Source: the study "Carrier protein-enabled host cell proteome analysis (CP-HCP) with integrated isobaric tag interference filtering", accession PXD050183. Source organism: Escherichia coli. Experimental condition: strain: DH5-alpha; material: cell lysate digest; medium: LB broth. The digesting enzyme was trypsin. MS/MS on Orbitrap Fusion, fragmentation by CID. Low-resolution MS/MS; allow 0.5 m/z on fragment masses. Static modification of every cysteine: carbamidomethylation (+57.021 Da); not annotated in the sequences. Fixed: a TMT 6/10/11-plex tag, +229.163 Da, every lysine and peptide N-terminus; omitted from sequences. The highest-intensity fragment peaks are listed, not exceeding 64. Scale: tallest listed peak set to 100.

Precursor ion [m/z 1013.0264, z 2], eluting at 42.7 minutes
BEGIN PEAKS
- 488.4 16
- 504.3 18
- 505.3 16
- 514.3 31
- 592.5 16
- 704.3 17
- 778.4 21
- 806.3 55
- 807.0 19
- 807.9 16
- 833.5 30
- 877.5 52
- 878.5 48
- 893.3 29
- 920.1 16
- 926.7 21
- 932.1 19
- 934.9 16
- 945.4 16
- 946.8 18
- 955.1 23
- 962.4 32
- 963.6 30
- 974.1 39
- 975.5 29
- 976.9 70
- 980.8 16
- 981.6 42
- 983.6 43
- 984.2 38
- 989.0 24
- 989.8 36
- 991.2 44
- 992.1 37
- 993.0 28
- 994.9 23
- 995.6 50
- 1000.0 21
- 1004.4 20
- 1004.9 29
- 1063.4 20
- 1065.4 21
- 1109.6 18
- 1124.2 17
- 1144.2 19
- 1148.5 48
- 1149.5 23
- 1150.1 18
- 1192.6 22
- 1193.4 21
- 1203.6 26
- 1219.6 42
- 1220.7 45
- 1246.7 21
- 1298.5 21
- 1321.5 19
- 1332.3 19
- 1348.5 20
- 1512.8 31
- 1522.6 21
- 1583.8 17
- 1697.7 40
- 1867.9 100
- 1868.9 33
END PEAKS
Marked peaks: y2 = 504.3; b3 = 514.3; y4 = 704.3; a5 = 778.4; b5 = 806.3; y5 = 833.5; b6 = 877.5; y6-17 = 945.4; y6 = 962.4; prec-17(2+) = 1004.9; b7 = 1063.4; y7 = 1148.5; y7+i = 1149.5; b8 = 1192.6; y8 = 1219.6; b9 = 1321.5; y9 = 1348.5
Candidate peptides: {"VNAYEAWEEAEQK": "very high"}
Mods: only the fixed ones
Formula: C85[13C]8H139N19[15N]2O29
Calculated monoisotopic mass: 2024.0257 Da
Error: +6.2 ppm
Matched intensity: 27%
Source protein: PhoH-like protein (ybeZ, P0A9K5)
Precursor neutral mass: 2024.038 Da
Cleavage: one end was not made by the enzyme